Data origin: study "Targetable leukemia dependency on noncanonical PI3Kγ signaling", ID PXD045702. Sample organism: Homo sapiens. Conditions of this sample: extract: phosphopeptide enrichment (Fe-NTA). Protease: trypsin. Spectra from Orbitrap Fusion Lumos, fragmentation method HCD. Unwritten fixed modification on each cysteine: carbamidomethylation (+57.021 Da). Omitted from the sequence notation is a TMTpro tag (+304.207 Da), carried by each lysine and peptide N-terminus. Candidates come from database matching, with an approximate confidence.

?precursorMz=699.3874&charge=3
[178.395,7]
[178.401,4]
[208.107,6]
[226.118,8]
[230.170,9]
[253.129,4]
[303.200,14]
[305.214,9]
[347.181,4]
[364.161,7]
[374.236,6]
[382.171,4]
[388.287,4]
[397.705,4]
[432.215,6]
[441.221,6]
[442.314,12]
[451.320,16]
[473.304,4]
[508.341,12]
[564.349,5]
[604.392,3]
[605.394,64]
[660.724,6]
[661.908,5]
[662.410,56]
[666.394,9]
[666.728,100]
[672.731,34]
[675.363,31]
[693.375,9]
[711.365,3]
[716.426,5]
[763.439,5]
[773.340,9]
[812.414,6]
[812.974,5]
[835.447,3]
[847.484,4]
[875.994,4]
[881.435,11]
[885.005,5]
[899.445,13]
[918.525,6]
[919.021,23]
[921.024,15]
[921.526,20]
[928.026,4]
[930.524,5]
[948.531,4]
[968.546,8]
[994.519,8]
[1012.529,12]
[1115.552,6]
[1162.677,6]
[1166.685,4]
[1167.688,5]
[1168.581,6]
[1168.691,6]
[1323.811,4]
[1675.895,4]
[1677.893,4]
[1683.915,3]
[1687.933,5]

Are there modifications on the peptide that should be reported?
Yes, report phosphorylation on S1.

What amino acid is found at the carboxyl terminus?
K, that is, lysine.

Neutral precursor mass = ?
2095.140 Da, calculated as (m/z − 1.00728) × 3.

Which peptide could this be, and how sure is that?
S[Phospho]VSDPVEDKK, secure, 98%

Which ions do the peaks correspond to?
y1: 451.32
y2++: 442.31
y4++: 564.35
y6: 1323.81
y6++: 662.41
y8++: 763.44
y9++: 812.97
b4: 773.34
b2-H3PO4: 473.30
b4-H3PO4: 675.36
b8-H3PO4: 1115.55
p-H3PO4+++: 666.73
intact tag: 305.21

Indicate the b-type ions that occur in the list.
b4.

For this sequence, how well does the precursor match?
Calculated m/z 699.3867 implies an error of +0.9 ppm.